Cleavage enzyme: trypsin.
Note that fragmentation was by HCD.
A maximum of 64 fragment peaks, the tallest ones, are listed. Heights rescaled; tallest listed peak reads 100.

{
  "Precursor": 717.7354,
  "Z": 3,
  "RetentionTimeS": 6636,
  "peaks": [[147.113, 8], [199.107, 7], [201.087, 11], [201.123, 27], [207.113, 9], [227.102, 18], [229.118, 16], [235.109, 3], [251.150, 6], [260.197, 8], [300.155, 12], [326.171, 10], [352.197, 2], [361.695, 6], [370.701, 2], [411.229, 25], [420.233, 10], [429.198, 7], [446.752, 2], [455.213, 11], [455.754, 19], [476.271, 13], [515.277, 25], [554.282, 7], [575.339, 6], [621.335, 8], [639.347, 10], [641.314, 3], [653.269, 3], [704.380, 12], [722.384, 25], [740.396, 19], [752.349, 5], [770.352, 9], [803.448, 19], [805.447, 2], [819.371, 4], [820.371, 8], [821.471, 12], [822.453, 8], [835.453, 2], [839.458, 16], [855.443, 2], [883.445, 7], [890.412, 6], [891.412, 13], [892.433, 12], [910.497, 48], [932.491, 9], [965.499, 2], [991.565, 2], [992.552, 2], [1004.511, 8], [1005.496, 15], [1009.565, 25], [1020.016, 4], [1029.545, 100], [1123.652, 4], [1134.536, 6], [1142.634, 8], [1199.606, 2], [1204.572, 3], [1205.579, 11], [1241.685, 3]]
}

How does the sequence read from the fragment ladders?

Precursor (3+) at m/z 717.7354: neutral mass 2150.184 Da.

y series, reading in from the C-terminus, initial value water plus a proton (19.018):
y1 147.113: +128.095 = K
y2 260.197: +113.084 = L/I
y4 476.271: +216.074 = tentatively D + T, or E + S, order unknown
y5 575.339: +99.068 = V
y6 704.380: +129.041 = E
y7 803.448: +99.068 = V
y8 932.491: +129.043 = E
y9 1029.545: +97.054 = P
y10 1142.634: +113.089 = L/I
y11 1241.685: +99.051 = V
Remaining mass between the last y ion and MH+: 909.51 = a gap that this step does not resolve

Beginning at a proton (1.007), read the b ions from the N-terminus:
b2 251.150: +250.143 = tentatively H + L/I, order unknown
b3 352.197: +101.047 = T
b(n) 639.347: +287.150 = tentatively M + R, order unknown
b(n) 740.396: +101.049 = T
b(n) 839.458: +99.062 = V
b(n) 910.497: +71.039 = A
b(n) 1009.565: +99.068 = V

Putting the steps together: (250.143 Da)T(287.150 Da)TVAVLPEVEV(216.074 Da)LK. This is not a full sequence. Read L as L or I.

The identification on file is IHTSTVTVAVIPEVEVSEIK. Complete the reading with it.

The gap of 250.143 is IH, calculated 250.143.
The gap of 287.150 is STV, calculated 287.148.
The gap of 216.074 is SE, calculated 216.075.
The peptide's calculated mass is 2150.183 Da.

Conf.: 0.99
Ions assigned: [(147.113, "y1"), (199.107, "internal PE-CO"), (201.123, "internal TV"), (227.102, "internal PE"), (251.150, "b2"), (260.197, "y2"), (326.171, "internal PEV"), (352.197, "b3"), (361.695, "b7-H2O^2+"), (370.701, "b7^2+"), (411.229, "b8-H2O^2+"), (420.233, "b8^2+"), (446.752, "b9-H2O^2+"), (455.213, "internal PEVE"), (455.754, "b9^2+"), (476.271, "y4"), (515.277, "y9^2+"), (554.282, "internal PEVEV"), (575.339, "y5"), (621.335, "b6-H2O"), (639.347, "b6"), (641.314, "internal PEVEVS"), (704.380, "y6"), (722.384, "b7-H2O"), (740.396, "b7"), (803.448, "y7"), (839.458, "b8"), (910.497, "b9"), (932.491, "y8"), (991.565, "b10-H2O"), (1009.565, "b10"), (1029.545, "y9"), (1142.634, "y10"), (1241.685, "y11")]
Likely also present: DIAELADDEAEIK (2+, m/z 716.35): b2 229.118, b3 300.155, b4 429.198, y7 819.371, y8 890.412